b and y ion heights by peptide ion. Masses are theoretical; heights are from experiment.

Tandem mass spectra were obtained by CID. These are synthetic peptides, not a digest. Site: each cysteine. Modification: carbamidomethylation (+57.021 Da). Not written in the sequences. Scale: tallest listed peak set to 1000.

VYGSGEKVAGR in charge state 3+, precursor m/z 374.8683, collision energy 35
430.733 = 1000 y9(2+)
512.265 = 695 y10(2+)
263.139 = 139 b2
402.222 = 29 y8(2+)
402.246 = 29 y4
303.178 = 15 y3
358.706 = 10 y7(2+)
232.140 = 5 y2
320.160 = 4 b3
721.352 = 4 b7
265.674 = 3 y5(2+)
201.627 = 3 y4(2+)
410.714 = 3 b8(2+)
530.341 = 3 y5
361.179 = 2 b7(2+)
446.232 = 2 b9(2+)
593.257 = 1 b6
407.193 = 1 b4
175.119 = 1 y1
330.195 = 1 y6(2+)
464.214 = 1 b5
152.092 = 1 y3(2+)
716.405 = 1 y7
474.743 = 1 b10(2+)
659.383 = 1 y6
820.420 = 1 b8
803.437 = 1 y8
860.458 = 1 y9

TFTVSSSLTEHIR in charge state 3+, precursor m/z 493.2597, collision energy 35
615.328 = 1000 y11(2+)
471.754 = 176 y8(2+)
249.123 = 143 b2
515.270 = 120 y9(2+)
564.804 = 69 y10(2+)
688.862 = 16 y12(2+)
350.171 = 13 b3
428.238 = 9 y7(2+)
655.352 = 9 y5
449.239 = 9 b4
425.262 = 7 y3
652.330 = 6 b12(2+)
554.305 = 6 y4
175.119 = 6 y1
328.180 = 5 y5(2+)
710.336 = 4 b7
623.304 = 4 b6
288.203 = 4 y2
213.135 = 3 y3(2+)
384.722 = 3 y6(2+)
536.271 = 3 b5
1029.532 = 2 y9
855.468 = 2 y7
942.500 = 2 y8
277.656 = 1 y4(2+)
595.788 = 1 b11(2+)
768.436 = 1 y6
823.420 = 1 b8
924.467 = 1 b9
1190.569 = 1 b11

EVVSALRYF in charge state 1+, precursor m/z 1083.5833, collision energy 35
755.441 = 1000 b7
954.541 = 849 y8
918.504 = 454 b8
756.404 = 142 y6
855.472 = 83 y7
599.340 = 76 b6
669.372 = 72 y5
598.335 = 65 y4
486.256 = 56 b5
485.251 = 52 y3
328.187 = 14 b3
415.219 = 10 b4
329.150 = 8 y2

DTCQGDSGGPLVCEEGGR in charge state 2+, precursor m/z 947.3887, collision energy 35
707.278 = 1000 y6
1187.500 = 566 b12
1016.483 = 234 y9
1130.526 = 226 y11
806.346 = 204 y7
1217.558 = 202 y12
1073.504 = 179 y10
839.351 = 163 y16(2+)
1389.606 = 152 y14
1088.431 = 98 b11
878.294 = 95 b9
547.247 = 81 y5
764.252 = 66 b7
821.273 = 63 b8
759.336 = 63 y15(2+)
1605.616 = 62 b15
1347.530 = 57 b13
1332.585 = 54 y13
677.220 = 49 b6
289.162 = 45 y3
1476.573 = 41 b14
418.204 = 40 y4
1517.665 = 24 y15
505.171 = 23 b4
562.193 = 17 b5
919.430 = 17 y8
889.875 = 16 y17(2+)
1719.658 = 15 b17
1662.637 = 15 b16
377.113 = 9 b3
695.307 = 5 y14(2+)
609.283 = 4 y12(2+)
975.347 = 3 b10
508.745 = 2 y9(2+)
537.256 = 1 y10(2+)
565.767 = 1 y11(2+)

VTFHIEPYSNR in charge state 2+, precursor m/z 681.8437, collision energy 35
765.353 = 1000 y6
636.310 = 848 y5
878.437 = 751 y7
581.786 = 470 y9(2+)
508.251 = 396 y8(2+)
598.335 = 392 b5
727.377 = 298 b6
485.251 = 231 b4
1015.496 = 141 y8
632.309 = 108 y10(2+)
1162.564 = 43 y9
376.194 = 29 y3
987.493 = 25 b8
539.257 = 22 y4
1188.568 = 16 b10
824.430 = 9 b7
1074.526 = 8 b9
289.162 = 7 y2
594.788 = 4 b10(2+)
537.766 = 4 b9(2+)
201.123 = 3 b2
348.192 = 3 b3
494.250 = 3 b8(2+)
1263.612 = 2 y10
318.659 = 2 y5(2+)
383.180 = 2 y6(2+)
364.192 = 1 b6(2+)

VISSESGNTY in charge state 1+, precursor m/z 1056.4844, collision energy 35
875.411 = 1000 b9
774.363 = 367 b8
844.332 = 314 y8
757.300 = 261 y7
541.225 = 154 y5
660.320 = 104 b7
603.298 = 101 b6
516.266 = 86 b5
670.268 = 72 y6
454.193 = 48 y4
957.416 = 20 y9
397.172 = 11 y3
387.224 = 4 b4
300.192 = 3 b3

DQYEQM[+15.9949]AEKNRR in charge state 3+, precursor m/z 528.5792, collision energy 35
670.822 = 1000 y10(2+)
589.291 = 230 y9(2+)
244.093 = 112 b2
407.156 = 18 b3
460.740 = 16 y7(2+)
287.183 = 10 y4(2+)
705.309 = 9 b11(2+)
387.222 = 7 y6(2+)
175.119 = 5 y1
702.401 = 4 y5
573.358 = 3 y4
664.257 = 2 b5
351.704 = 2 y5(2+)
445.263 = 2 y3
811.293 = 2 b6
223.135 = 2 y3(2+)
166.114 = 1 y2(2+)
1011.372 = 1 b8
570.237 = 1 b9(2+)
882.330 = 1 b7
920.473 = 1 y7

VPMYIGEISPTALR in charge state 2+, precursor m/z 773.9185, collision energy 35
943.521 = 1000 y9
644.373 = 500 y6
724.384 = 474 y13(2+)
1056.605 = 434 y10
757.457 = 329 y7
557.341 = 256 y5
604.316 = 255 b5
903.464 = 190 b8
886.499 = 169 y8
1219.668 = 165 y11
491.232 = 141 b4
790.380 = 83 b7
1350.709 = 79 y12
661.338 = 76 b6
990.496 = 54 b9
675.858 = 48 y12(2+)
328.169 = 27 b3
610.338 = 24 y11(2+)
1372.718 = 22 b13
460.288 = 13 y4
288.203 = 12 y2
1259.634 = 11 b12
1188.597 = 7 b11
359.240 = 7 y3
1087.549 = 5 b10
472.264 = 4 y9(2+)
1447.761 = 3 y13
379.232 = 1 y7(2+)

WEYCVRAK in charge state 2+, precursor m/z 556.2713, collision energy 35
796.413 = 1000 y6
316.129 = 331 b2
633.350 = 268 y5
398.710 = 187 y6(2+)
473.319 = 161 y4
374.251 = 99 y3
925.456 = 88 y7
479.193 = 88 b3
463.232 = 81 y7(2+)
965.430 = 78 b7
894.393 = 64 b6
639.223 = 49 b4
738.292 = 47 b5
483.219 = 46 b7(2+)
317.179 = 42 y5(2+)
447.700 = 34 b6(2+)
218.150 = 31 y2
237.163 = 3 y4(2+)

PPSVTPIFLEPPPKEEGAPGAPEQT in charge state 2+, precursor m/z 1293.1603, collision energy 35
1504.728 = 1000 y15
1081.593 = 690 b10
1886.990 = 333 b18
699.331 = 281 y7
1407.675 = 73 y14
482.261 = 69 b5
952.550 = 68 b9
474.219 = 66 y4
1758.931 = 61 b16
1275.698 = 51 b12
1178.646 = 49 b11
839.466 = 43 b8
692.398 = 41 b7
1633.770 = 40 y16
1310.622 = 39 y13
1893.923 = 33 y18
770.368 = 32 y8
1746.854 = 29 y17
1629.889 = 29 b15
1500.846 = 25 b14
1815.953 = 24 b17
545.257 = 16 y5
827.389 = 15 y9
956.432 = 14 y10
1085.475 = 14 y11
1244.634 = 10 y24(2+)
992.525 = 9 b19(2+)
1213.570 = 9 y12
381.213 = 9 b4
1196.108 = 8 y23(2+)
752.868 = 8 y15(2+)
908.480 = 7 b17(2+)
1021.036 = 6 b20(2+)
579.314 = 6 b6
1105.081 = 5 b22(2+)
879.969 = 4 b16(2+)
704.341 = 4 y14(2+)
943.999 = 4 b18(2+)
655.815 = 4 y13(2+)
815.448 = 4 b15(2+)
947.465 = 4 y18(2+)
873.931 = 3 y17(2+)
1984.043 = 3 b19
1103.057 = 3 y21(2+)
1372.751 = 3 b13
817.389 = 3 y16(2+)
1152.592 = 2 y22(2+)
1052.533 = 2 y20(2+)
607.288 = 2 y12(2+)
602.278 = 1 y6
377.167 = 1 y3